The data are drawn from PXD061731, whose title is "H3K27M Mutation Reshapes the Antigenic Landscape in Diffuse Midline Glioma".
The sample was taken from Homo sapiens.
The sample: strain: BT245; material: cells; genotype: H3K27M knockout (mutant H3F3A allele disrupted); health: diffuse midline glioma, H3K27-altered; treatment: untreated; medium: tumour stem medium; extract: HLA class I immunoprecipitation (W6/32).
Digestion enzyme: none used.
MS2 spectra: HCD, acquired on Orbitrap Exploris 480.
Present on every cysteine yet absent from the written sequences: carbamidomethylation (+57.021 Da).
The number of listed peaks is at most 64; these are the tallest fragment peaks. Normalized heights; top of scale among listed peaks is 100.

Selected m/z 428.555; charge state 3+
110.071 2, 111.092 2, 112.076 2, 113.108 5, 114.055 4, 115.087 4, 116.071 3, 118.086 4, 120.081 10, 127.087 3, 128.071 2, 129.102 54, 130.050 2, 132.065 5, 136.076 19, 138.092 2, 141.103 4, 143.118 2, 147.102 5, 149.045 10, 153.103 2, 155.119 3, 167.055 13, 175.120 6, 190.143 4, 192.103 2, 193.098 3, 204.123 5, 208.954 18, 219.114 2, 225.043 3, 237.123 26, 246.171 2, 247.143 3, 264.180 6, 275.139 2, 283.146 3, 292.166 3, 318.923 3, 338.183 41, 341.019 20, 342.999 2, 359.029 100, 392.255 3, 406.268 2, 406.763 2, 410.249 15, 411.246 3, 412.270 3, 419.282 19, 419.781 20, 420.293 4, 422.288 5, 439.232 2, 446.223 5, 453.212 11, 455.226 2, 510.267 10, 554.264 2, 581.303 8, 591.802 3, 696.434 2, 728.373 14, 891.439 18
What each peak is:
m/z 175.120: y1
m/z 338.183: y2
m/z 453.212: y3
m/z 581.303: y4
m/z 728.373: y5
m/z 891.439: y6
m/z 446.223: y6++
m/z 510.267: y7++
m/z 591.802: y8++
m/z 237.123: a2
m/z 439.232: int KYF
m/z 455.226: int YKY
m/z 554.264: int YFKD
m/z 120.081: imm(F)
m/z 136.076: imm(Y)
Candidate peptides:
* TYKYFKDYR (confidence 0.99)
PTMs: none
Elemental formula: C62H86N14O16
Share of listed intensity explained: 31%
Bonds covered: 8 of 8
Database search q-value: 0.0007
Protein match: Mitochondrial import inner membrane translocase subunit TIM50 (TIMM50, Q3ZCQ8)
Position in protein: 115-123
Protein's organism: Homo sapiens
Measured neutral mass: 1282.643 Da
Stretches of unproven order: none